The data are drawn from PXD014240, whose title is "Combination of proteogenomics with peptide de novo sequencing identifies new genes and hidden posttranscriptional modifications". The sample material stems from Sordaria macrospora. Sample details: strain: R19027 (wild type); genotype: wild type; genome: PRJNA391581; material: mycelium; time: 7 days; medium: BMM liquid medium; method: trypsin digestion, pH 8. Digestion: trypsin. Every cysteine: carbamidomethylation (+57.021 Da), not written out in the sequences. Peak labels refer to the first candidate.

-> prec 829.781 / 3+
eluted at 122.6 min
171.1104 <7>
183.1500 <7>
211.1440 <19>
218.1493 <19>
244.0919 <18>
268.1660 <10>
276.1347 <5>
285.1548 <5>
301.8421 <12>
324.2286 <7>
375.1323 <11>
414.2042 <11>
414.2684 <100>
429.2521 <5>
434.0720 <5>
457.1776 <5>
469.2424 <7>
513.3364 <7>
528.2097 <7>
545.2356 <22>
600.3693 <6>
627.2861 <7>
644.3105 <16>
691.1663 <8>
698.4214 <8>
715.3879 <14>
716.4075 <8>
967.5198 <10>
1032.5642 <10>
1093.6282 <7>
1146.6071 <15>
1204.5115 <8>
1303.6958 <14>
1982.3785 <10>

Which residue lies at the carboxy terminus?
K = lysine.

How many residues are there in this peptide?
Residue count: 24.

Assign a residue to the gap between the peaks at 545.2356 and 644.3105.
The spacing comes out at 99.0749. That corresponds to valine (V), residue mass 99.0684.

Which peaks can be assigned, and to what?
218.1493 is y2 +AK, 414.2684 is y4 +PV, 513.3364 is y5 +V, 600.3693 is y6 +S, 715.3879 is y7 +D, 1032.5642 is y10 +GFL, 1146.6071 is y11 +N, 171.1104 is b2 +AV, 285.1548 is b3 +N, 545.2356 is b5 +EM, 644.3105 is b6 +V, 967.5198 is b9 +PLI, 528.2097 is b5-NH3, 627.2861 is b6-NH3, 183.1500 is int(PL-CO), 211.1440 is int(PL), 244.0919 is int(NE), 268.1660 is int(PVA), 276.1347 is int(FAG), 324.2286 is int(PLI), 375.1323 is int(NEM)

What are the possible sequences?
1) AVNEMVPLIFAGVNGFLDSVPVAK - 0.99

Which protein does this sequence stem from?
ATP synthase subunit alpha (SMACR_05959, A0A8S8ZW40), residues 478 to 501.

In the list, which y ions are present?
y2, y4, y5, y6, y7, y10 and y11.

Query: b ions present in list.
b2, b3, b5, b6 and b9.